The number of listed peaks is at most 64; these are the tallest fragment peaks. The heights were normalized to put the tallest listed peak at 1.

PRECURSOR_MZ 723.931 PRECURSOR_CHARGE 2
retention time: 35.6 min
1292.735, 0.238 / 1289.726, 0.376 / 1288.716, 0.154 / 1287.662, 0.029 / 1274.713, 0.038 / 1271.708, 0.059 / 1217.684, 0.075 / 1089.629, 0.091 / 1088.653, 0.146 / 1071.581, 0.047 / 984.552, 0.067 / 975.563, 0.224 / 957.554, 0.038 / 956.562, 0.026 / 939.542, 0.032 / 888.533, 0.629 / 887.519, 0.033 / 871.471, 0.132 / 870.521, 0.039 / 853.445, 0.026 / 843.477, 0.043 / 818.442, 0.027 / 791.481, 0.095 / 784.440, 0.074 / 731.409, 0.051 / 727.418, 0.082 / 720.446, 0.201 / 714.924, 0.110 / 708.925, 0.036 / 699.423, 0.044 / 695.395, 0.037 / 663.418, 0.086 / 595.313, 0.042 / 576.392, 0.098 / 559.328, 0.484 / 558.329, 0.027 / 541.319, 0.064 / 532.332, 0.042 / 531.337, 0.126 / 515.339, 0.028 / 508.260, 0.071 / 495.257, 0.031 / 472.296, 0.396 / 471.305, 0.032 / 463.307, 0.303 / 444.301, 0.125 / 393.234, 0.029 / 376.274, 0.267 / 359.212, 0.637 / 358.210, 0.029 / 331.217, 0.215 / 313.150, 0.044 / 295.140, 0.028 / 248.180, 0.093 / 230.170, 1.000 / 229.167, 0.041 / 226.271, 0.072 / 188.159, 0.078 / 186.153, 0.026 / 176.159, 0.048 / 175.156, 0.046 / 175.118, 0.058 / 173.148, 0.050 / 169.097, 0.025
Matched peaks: {"int(PA)": 169.097, "intact tag": 230.170, "int(SPAG)": 313.150, "a1": 331.217, "b1": 359.212, "y1": 376.274, "a2": 444.301, "y2": 463.307, "b2": 472.296, "a3": 531.337, "b3-H2O": 541.319, "b3": 559.328, "y3": 576.392, "y4": 663.418, "a5": 699.423, "precursor-H2O(2+)": 714.924, "y5": 720.446, "b5": 727.418, "b6": 784.440, "y6": 791.481, "a7": 843.477, "y7-H2O": 870.521, "b7": 871.471, "y7": 888.533, "a8": 956.562, "y8-H2O": 957.554, "y8": 975.563, "b8": 984.552, "b9": 1071.581, "y9": 1088.653}
Interpretation: (+229.16)-ELSPAGSISK(+229.16)
P(correct): 0.99
PTMs: a TMT 6/10/11-plex tag on the N-terminus and a TMT 6/10/11-plex tag on K10 | Molecular formula: C58[13C]8H113N13[15N]2O20 | Matched intensity: 73% | Backbone bonds with an ion: 9 of 9 | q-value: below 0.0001 | Source protein: Poly(A)-specific ribonuclease PARN (PARN, O95453) | Protein positions: 617-626 | Residues whose order the peaks leave open: none

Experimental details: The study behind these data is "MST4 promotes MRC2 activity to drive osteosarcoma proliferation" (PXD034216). The sample derives from Homo sapiens. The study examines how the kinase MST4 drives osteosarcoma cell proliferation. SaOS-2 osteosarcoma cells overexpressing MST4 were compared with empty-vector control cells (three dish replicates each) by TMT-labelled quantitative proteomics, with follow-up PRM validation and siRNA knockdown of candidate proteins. Experimental condition: strain: SaOS-2; material: osteosarcoma cells; tmt mix: MST4 overexpression and empty vector control, three replicates each. For digestion, trypsin was used. The fragmentation method was HCD, and the measurements were made on Orbitrap Fusion.